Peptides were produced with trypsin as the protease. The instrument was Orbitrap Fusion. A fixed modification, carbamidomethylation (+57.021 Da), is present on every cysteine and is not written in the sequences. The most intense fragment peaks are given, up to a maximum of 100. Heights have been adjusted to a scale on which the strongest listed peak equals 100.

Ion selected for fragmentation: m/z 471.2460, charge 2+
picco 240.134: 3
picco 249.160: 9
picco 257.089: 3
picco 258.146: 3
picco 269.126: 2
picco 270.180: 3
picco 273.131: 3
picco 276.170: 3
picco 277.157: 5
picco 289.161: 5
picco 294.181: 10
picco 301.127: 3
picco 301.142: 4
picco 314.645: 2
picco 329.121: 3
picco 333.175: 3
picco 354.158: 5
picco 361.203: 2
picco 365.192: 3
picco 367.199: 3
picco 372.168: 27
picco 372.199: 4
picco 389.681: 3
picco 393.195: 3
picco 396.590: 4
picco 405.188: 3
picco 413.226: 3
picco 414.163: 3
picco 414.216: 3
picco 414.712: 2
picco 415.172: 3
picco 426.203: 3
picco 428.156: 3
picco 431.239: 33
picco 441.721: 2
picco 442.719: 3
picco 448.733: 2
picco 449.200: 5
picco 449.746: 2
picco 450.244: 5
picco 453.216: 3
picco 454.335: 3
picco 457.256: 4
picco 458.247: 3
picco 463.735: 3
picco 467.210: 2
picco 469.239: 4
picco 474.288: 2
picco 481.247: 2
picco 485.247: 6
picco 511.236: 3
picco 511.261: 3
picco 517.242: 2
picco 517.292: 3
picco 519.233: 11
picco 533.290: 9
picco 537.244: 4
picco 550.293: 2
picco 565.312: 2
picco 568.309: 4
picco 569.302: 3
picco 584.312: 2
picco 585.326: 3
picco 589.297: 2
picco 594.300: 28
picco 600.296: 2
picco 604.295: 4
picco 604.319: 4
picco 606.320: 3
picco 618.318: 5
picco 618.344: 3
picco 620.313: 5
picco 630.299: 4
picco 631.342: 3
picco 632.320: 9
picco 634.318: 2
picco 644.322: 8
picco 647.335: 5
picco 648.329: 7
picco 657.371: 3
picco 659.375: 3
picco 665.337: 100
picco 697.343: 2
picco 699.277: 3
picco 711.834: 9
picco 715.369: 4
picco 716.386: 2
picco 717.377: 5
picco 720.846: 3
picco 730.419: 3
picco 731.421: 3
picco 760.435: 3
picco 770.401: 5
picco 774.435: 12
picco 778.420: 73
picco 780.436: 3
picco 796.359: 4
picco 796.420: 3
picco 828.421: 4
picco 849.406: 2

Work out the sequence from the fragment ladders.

The 2+ precursor ion, m/z 471.2460, has neutral mass 940.477 Da.

Beginning at water plus a proton (19.018), read the y ions from the C-terminus:
y2 294.181: +275.163 = a gap that could be F + K
y3 431.239: +137.058 = H
y4 594.300: +163.061 = Y
y5 665.337: +71.037 = A
y6 778.420: +113.083 = L/I
Whole peptide (MH+) minus the last y ion: 163.06 = Y

b series (read from the N-terminus; start 1.007, a proton):
b2 277.157: +276.150 = a gap that could be L/I + Y
b4 511.261: +234.104 = a gap that could be A + Y, or F + S, or H + P
Subtracting water and the last b ion from MH+: 412.21 = an open gap

That gives YLAYH[gap 275.163]; these steps do not settle the rest. Each L may be isoleucine.

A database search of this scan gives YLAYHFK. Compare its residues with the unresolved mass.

The gap of 275.163 is FK, calculated 275.163.
Its calculated mass is 940.481 Da, and the precursor gives 940.477.

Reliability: 98%
Assigned peaks:
249.160	a2
276.170	y2-H2O
277.157	b2
294.181	y2
301.127	internal YH
333.175	y5 2+
372.168	internal AYH
413.226	y3-H2O
414.216	y3-NH3
431.239	y3
485.247	internal LAYH
511.261	b4
519.233	internal AYHF
594.300	y4
630.299	b5-H2O
665.337	y5
778.420	y6